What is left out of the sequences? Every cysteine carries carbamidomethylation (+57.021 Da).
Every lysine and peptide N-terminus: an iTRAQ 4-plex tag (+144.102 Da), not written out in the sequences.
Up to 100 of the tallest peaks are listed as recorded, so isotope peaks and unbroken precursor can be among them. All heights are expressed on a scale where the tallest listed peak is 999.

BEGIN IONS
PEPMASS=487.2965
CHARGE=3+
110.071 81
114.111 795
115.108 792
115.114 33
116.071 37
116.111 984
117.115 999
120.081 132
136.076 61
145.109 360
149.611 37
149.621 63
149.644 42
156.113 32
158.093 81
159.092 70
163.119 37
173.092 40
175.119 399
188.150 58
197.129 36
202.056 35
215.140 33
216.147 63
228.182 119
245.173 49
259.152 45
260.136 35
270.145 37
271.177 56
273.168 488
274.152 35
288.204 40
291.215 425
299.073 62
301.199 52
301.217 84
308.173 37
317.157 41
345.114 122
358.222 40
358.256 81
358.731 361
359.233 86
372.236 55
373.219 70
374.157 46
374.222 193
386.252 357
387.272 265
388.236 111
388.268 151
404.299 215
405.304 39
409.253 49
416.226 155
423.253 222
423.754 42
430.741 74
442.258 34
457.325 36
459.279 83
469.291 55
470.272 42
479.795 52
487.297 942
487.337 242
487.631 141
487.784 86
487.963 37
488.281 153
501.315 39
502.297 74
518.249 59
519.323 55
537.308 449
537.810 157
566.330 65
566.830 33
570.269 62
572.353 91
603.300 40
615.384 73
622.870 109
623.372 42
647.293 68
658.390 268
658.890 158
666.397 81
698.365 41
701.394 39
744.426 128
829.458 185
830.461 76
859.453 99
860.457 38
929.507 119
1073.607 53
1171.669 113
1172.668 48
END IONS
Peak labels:
m/z 117.115: reporter ion
m/z 116.111: reporter ion
m/z 487.297: prec+++
m/z 114.111: reporter ion
m/z 115.108: reporter ion
m/z 537.308: b7++
m/z 175.119: y1
m/z 358.731: b4++
m/z 145.109: whole tag
m/z 387.272: y3
m/z 423.253: b5++
m/z 537.810: b7++ M+1
m/z 487.631: prec+++ M+1
m/z 744.426: y6
m/z 622.870: y9++
m/z 859.453: y7
m/z 359.233: b4++ M+1
m/z 301.217: b3++
m/z 158.093: y1-NH3
m/z 502.297: y4
m/z 615.384: y5
m/z 566.330: y8++
m/z 216.147: b1
m/z 188.150: a1
m/z 271.177: y2-NH3
m/z 1073.607: b7
m/z 479.795: b6++
m/z 623.372: y9++ M+1
m/z 423.754: b5++ M+1
m/z 288.204: y2
m/z 501.315: int LKD
m/z 860.457: y7 M+1
m/z 487.963: prec+++ M+2
m/z 115.114: reporter ion
m/z 566.830: y8++ M+1
Peptide matches:
* ALKDEIDVLR - firm
Formula: C59[13C]6H114N16[15N]2O19 | Calculated mass: 1458.8650 Da | Matched intensity: 57% | Cleavages seen: 9 of 9 | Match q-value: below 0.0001 | Protein: Protein Hook homolog 1 (Hook1, Q8BIL5) | Position in protein: 301-310

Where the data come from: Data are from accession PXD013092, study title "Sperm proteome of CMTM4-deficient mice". The analysed material came from Mus musculus. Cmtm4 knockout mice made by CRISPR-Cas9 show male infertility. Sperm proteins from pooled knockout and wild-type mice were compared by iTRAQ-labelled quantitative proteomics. The sample: material: sperm; itraq mix: Cmtm4 knockout and wild type. Protease: trypsin. The data come from Q Exactive.